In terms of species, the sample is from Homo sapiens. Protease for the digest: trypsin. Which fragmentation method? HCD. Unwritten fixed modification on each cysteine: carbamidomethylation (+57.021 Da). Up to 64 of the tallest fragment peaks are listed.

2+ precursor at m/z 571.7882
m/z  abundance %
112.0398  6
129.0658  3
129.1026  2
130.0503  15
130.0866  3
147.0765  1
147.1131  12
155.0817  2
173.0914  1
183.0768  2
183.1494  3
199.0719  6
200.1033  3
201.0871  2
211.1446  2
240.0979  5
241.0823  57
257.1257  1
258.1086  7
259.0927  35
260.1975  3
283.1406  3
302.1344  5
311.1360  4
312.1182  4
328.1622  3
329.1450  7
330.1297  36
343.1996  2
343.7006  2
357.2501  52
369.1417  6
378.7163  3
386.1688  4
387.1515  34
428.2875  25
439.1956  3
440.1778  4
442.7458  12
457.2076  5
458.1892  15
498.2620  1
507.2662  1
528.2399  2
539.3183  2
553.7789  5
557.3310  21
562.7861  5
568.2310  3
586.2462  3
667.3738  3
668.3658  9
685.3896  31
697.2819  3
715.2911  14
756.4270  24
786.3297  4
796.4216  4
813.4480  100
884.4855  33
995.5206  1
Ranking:
1. (+43.01)-SQAGAQEAPIK | good
PTMs: carbamylation on the N-terminus; Molecular formula: C47H79N15O18; Intensity explained: 59%; Cleavages seen: 9 of 10; Protein match: Musculoskeletal embryonic nuclear protein 1 (MUSTN1, Q8IVN3); Protein positions: 2-12; Taxon: Homo sapiens
Labelled peaks: 147.1131 is y1; 260.1975 is y2; 357.2501 is y3; 428.2875 is y4; 557.3310 is y5; 685.3896 is y6; 343.1996 is y6^2; 756.4270 is y7; 378.7163 is y7^2; 813.4480 is y8; 884.4855 is y9; 442.7458 is y9^2; 129.1026 is y1-H2O; 130.0866 is y1-NH3; 539.3183 is y5-H2O; 667.3738 is y6-H2O; 668.3658 is y6-NH3; 796.4216 is y8-NH3; 995.5206 is y10-NH3; 498.2620 is y10-NH3^2; 562.7861 is prec-H2O^2; 129.0658 is internal AG; 173.0914 is internal EA-CO; 183.0768 is internal EA-H2O; 183.1494 is internal PI-CO; 200.1033 is internal QA; 201.0871 is internal EA; 211.1446 is internal PI; 240.0979 is internal QE-H2O; 257.1257 is internal QAG; 258.1086 is internal QE; 311.1360 is internal AQE-H2O; 328.1622 is internal QAGA; 329.1450 is internal AQE; 386.1688 is internal GAQE